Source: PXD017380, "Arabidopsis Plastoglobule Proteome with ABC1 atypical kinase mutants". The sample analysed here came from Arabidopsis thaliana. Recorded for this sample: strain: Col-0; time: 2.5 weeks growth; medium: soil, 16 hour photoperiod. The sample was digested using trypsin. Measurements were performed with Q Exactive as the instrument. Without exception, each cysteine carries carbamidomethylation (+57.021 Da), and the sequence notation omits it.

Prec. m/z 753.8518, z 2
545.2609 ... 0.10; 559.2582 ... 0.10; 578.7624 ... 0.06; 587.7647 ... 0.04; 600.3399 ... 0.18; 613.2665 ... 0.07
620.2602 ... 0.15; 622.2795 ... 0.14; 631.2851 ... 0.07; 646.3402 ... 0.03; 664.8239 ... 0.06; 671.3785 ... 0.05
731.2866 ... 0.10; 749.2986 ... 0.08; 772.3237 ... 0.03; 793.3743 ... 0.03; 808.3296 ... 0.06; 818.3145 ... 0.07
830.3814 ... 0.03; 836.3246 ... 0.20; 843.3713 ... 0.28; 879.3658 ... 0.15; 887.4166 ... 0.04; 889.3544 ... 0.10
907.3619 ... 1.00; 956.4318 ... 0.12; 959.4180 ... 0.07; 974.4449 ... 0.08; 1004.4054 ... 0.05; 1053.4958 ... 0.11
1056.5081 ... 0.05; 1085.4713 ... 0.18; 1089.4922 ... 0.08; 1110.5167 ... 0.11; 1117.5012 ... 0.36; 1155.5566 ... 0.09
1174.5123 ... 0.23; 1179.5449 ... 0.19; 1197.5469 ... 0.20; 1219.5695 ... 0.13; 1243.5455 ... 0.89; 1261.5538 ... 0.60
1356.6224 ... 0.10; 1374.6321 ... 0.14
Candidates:
1) SAEYM[Oxidation]THAPLGSLN | 0.90
2) SAEYMTH[Oxidation]APLGSLN | 0.05
Positional isomers that this scan does not fully resolve.
Modifications: oxidation on M5
Formula: C64H99N17O23S
Error: +4.6 ppm
Intensity explained: 74%
Cleavages seen: 9 of 13
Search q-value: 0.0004
Protein: Photosystem II CP43 reaction center protein (psbC, P56778)
Protein positions: 392-405
Order not shown by the fragments: S1-E3, M5-H7
Peak assignments (top candidate): b(8) at 907.3619, b(12)-H2O at 1243.5455, b(12) at 1261.5538, b(10) at 1117.5012, b(11) at 1174.5123, b(7) at 836.3246, b(12)-CH4SO at 1197.5469, y(6) at 600.3399, a(8) at 879.3658, b(12)-H2O^2 at 622.2795, b(13) at 1374.6321, y(11) at 1219.5695, b(10)-CH4SO at 1053.4958, b(11)-CH4SO at 1110.5167, b(13)-H2O at 1356.6224, b(8)-H2O at 889.3544, b(10)^2 at 559.2582, b(12)^2 at 631.2851, b(7)-H2O at 818.3145, a(7) at 808.3296, b(11)-H2O^2 at 578.7624, y(10) at 1056.5081, y(7) at 671.3785, b(9) at 1004.4054, b(11)^2 at 587.7647, b(7)-CH4SO at 772.3237